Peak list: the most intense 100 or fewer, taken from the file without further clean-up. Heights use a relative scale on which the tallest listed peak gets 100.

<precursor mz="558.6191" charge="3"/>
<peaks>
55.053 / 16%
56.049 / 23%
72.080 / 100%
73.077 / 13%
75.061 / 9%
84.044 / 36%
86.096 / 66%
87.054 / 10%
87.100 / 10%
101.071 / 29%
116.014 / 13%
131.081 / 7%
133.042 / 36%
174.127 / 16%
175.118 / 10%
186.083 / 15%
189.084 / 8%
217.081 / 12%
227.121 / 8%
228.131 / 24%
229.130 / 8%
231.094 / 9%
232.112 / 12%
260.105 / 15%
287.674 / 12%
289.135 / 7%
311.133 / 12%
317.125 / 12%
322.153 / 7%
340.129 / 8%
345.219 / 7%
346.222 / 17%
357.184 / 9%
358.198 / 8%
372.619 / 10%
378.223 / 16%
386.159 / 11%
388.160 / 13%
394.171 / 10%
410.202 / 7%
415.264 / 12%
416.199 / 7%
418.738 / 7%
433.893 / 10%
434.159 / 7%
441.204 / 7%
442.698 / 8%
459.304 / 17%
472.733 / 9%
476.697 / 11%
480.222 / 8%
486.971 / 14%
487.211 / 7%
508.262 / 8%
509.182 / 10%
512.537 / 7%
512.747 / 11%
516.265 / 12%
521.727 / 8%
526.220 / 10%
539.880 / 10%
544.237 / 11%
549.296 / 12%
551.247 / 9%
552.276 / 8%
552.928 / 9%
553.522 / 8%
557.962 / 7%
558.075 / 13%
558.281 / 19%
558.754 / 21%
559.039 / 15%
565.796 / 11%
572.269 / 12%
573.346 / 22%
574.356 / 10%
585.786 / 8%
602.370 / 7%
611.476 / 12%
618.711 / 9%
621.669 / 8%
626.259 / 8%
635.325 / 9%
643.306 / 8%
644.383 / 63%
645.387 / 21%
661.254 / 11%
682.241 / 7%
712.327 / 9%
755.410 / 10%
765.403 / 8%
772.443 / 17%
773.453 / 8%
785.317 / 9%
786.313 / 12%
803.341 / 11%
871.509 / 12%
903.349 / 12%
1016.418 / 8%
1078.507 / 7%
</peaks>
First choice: TDGNVGVC(+57.02)VQANLK(+43.01)R (very likely)
Mods: carbamidomethylation on C8 and carbamylation on K14
Molecular formula: C67H116N24O24S
Calculated mass: 1672.8315 Da
Precursor mass error: +2.4 ppm
Explained intensity: 44%
Bond coverage: 11 of 14
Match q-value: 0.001
Protein: proline dehydrogenase (yusM, I3R3V4)
Organism: Haloferax mediterranei
Measured neutral mass: 1672.835 Da
Peaks accounted for: 175.118: y1, 346.222: y2, 459.304: y3, 573.346: y4, 644.383: y5, 772.443: y6, 871.509: y7, 217.081: b2, 487.211: b5, 544.237: b6, 643.306: b7, 803.341: b8, 755.410: y6-NH3, 526.220: b6-H2O, 785.317: b8-H2O, 786.313: b8-NH3, 189.084: a2, 317.125: internal GVC(+57.02), 416.199: internal VGVC(+57.02), 72.080: imm V, 84.044: imm Q-NH3, 86.096: imm L/I, 87.054: imm N, 101.071: imm Q, 133.042: imm C(cam), 87.100: imm L/I iso1, 645.387: y5 iso1, 773.453: y6 iso1

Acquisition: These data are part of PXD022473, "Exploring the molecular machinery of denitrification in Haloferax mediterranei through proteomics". The biological material was derived from Haloferax mediterranei ATCC 33500. The sample: strain: R-4 (ATCC 33500); material: membrane fraction (detergent micelles); genotype: wild type; treatment: anaerobic with 50 mM nitrate (denitrifying); time: 6 days anaerobic incubation; medium: 20% salt water with 0.5% yeast extract; extract: Triton X-100 solubilised membrane proteins; method: reversed-phase peptide LC, positive ESI QTOF, Auto MS/MS. The peptides result from digestion with trypsin. The fragments were produced by CID.